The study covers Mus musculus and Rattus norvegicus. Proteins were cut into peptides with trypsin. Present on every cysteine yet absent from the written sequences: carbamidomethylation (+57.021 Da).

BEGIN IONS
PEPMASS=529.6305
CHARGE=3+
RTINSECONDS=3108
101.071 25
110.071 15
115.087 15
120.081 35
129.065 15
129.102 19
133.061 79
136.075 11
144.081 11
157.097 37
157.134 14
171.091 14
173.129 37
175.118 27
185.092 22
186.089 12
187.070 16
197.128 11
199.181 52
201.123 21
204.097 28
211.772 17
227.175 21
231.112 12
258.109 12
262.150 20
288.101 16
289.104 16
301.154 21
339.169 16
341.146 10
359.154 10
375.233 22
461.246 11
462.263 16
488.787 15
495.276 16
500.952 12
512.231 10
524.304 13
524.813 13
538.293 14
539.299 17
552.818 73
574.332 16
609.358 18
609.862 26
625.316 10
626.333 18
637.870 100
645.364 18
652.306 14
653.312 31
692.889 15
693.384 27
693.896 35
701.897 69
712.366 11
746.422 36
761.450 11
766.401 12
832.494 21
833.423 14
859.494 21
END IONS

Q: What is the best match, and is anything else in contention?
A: SPQGLGAFTAVVRQR
Estimated probability: 99%
Alternative assignments: n/a

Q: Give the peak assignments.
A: 637.870 -> y12^2+ | 552.818 -> y10^2+ | 701.897 -> y13^2+ | 157.097 -> a2 | 120.081 -> immonium F | 693.384 -> y13-NH3^2+ | 175.118 -> y1 | 609.862 -> y11^2+ M+1 | 101.071 -> immonium Q | 185.092 -> b2 | 609.358 -> y11^2+ | 692.889 -> y13-H2O^2+ | 488.787 -> y8^2+ | 524.304 -> y9^2+

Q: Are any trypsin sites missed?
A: Total missed: 1 (after R13).